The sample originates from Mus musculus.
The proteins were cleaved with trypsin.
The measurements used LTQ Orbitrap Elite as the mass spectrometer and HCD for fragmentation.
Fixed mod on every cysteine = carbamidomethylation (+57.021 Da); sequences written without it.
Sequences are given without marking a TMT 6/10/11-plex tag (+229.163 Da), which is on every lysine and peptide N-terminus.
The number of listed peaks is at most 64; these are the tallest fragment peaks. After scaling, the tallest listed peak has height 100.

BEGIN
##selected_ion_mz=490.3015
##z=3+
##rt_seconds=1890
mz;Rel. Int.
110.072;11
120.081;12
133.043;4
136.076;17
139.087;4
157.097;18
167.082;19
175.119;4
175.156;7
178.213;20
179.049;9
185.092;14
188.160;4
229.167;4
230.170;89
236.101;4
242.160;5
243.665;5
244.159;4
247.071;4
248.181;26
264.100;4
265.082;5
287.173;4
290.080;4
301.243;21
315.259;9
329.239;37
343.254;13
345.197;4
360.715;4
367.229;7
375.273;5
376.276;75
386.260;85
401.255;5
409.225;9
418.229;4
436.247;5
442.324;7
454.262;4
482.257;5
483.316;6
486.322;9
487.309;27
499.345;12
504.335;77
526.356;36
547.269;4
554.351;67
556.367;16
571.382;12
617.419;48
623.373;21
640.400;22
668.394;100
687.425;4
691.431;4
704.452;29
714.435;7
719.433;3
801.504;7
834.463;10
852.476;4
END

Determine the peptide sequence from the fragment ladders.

The 3+ precursor ion, m/z 490.3015, has neutral mass 1467.883 Da.

y series, read from the C-terminus, starting from water plus a proton (19.018):
y1 376.276: +357.258 = K(+229.16)
y2 504.335: +128.059 = Q
y3 617.419: +113.084 = L/I
y4 704.452: +87.033 = S
y5 801.504: +97.052 = P
Last y ion to whole peptide (MH+): 667.39 = residues not identified by this step

The b ions, taken from the N-terminus, build up from a proton (1.007):
b1 329.239: +328.232 = V with the terminal +229.16
b2 386.260: +57.021 = G
b3 483.316: +97.056 = P
b4 554.351: +71.035 = A
b5 668.394: +114.043 = N
b7 852.476: +184.082 = a gap consistent with P + S
From: last b ion; to: whole peptide (MH+ - H2O); difference: 598.40 = residues not identified by this step

Calculated mass 1467.882 Da; matched peptide VGPANPSLQK. Note that the steps do not separate L from I.

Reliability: 99%
Identified fragments:
  157.10 int(PS-CO)
  167.08 int(PS-H2O)
  185.09 int(PS)
  230.17 cleaved tag
  244.16 y2-NH3++
  301.24 a1+
  329.24 b1+
  376.28 y1+
  386.26 b2+
  401.26 y5++
  483.32 b3+
  486.32 y2-H2O+
  487.31 y2-NH3+
  504.34 y2+
  526.36 a4+
  554.35 b4+
  617.42 y3+
  640.40 a5+
  668.39 b5+
  687.43 y4-NH3+
  704.45 y4+
  801.50 y5+
  834.46 b7-H2O+
  852.48 b7+